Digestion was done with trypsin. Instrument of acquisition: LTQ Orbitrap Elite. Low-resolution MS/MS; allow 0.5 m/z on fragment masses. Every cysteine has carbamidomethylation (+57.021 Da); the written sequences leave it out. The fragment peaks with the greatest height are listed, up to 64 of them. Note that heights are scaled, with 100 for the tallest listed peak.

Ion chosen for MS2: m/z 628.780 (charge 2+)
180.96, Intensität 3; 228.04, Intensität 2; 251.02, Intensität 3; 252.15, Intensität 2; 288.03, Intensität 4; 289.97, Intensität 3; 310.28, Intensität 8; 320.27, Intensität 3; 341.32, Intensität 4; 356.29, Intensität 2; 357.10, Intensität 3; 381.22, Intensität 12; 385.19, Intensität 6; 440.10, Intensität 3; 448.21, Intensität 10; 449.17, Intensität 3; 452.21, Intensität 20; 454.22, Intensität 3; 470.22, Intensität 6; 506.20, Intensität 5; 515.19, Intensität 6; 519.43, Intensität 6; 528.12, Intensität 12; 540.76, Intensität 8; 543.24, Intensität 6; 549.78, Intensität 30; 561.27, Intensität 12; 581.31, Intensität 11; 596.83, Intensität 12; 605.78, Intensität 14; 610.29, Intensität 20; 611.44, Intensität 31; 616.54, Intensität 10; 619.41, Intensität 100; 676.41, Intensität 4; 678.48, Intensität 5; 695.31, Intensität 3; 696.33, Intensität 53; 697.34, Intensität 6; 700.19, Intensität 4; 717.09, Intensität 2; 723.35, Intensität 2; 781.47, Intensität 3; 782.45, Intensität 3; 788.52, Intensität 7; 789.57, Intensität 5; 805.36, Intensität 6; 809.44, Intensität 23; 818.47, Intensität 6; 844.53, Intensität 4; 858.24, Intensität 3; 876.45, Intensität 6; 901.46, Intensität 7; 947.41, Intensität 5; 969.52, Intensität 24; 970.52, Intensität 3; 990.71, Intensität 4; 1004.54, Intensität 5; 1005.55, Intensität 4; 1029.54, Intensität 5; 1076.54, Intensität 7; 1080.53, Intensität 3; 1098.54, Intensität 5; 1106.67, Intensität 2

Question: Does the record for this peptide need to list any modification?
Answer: Yes, the following: a heavy SILAC label on R11.

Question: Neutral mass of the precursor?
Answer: In daltons, 1255.545, from (m/z − 1.00728) × 2.

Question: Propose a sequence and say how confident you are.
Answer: SAECIDEAAER(+6)
Estimated confidence: 0.99

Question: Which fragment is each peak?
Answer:
ion	m/z
prec-H2O++	619.41
y6	696.33
y9++	549.78
y8	969.52
y7	809.44
y4	452.21
b5	561.27
y3	381.22
y5	581.31
b4	448.21
y2	310.28
y9-H2O++	540.76
b10	1076.54
b8	876.45
b5-H2O	543.24
b7	805.36
y6 iso1	697.34
b9	947.41
y9	1098.54
b6	676.41
b4 iso1	449.17
y8 iso1	970.52
y9-H2O	1080.53